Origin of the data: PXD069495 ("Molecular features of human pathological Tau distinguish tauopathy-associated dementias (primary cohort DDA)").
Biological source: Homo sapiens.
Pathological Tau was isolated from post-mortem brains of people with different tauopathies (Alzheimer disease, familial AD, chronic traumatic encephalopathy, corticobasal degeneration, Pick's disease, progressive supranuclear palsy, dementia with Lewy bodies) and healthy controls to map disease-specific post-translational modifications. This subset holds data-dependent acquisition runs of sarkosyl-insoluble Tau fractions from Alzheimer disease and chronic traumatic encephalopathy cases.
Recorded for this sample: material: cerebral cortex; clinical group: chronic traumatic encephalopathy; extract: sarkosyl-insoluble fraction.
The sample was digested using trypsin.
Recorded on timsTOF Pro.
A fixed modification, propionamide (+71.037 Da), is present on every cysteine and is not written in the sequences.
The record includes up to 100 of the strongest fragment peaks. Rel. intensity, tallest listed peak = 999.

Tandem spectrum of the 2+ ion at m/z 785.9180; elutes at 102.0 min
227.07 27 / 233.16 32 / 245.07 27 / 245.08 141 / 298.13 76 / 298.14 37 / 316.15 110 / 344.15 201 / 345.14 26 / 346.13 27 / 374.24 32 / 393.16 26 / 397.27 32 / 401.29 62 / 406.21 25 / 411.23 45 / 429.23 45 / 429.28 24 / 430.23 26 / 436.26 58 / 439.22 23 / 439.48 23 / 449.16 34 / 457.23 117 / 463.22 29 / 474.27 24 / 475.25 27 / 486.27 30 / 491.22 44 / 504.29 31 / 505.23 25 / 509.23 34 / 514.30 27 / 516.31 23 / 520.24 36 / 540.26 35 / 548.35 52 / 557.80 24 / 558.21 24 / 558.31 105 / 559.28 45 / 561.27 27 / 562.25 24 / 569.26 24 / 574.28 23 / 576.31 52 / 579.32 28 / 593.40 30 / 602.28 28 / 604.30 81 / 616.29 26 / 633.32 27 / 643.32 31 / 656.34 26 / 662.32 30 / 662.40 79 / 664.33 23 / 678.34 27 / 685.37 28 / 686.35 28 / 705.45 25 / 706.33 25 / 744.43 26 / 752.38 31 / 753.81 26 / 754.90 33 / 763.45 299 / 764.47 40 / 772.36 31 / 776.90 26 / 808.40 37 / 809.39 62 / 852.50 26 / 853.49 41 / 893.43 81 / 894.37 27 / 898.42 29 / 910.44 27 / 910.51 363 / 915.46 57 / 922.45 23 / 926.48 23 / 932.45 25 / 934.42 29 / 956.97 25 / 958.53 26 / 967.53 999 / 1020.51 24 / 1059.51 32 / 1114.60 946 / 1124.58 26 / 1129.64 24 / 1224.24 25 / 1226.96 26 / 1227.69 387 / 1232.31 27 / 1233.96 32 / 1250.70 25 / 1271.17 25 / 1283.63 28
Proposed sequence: EDVLFGFTNFLLR
Reliability: high
Modified residues: none
Theoretical neutral mass: 1569.8191 Da
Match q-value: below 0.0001
From protein: Protein furry homolog (FRY, Q5TBA9)
Organism: Homo sapiens
Assigned peaks: 967.53 is y(8), 1114.60 is y(9), 1227.69 is y(10), 910.51 is y(7), 763.45 is y(6), 344.15 is b(3), 245.08 is b(2), 457.23 is b(4), 316.15 is a(3), 604.30 is b(5), 662.40 is y(5), 401.29 is y(3), 548.35 is y(4), 576.31 is a(5), 429.23 is a(4), 808.40 is b(7), 374.24 is internal FLL, 643.32 is b(6)-H2O, 1283.63 is b(11), 227.07 is b(2)-H2O, 475.25 is internal DVLF, 776.90 is precursor-H2O++, 557.80 is y(9)++, 439.22 is b(4)-H2O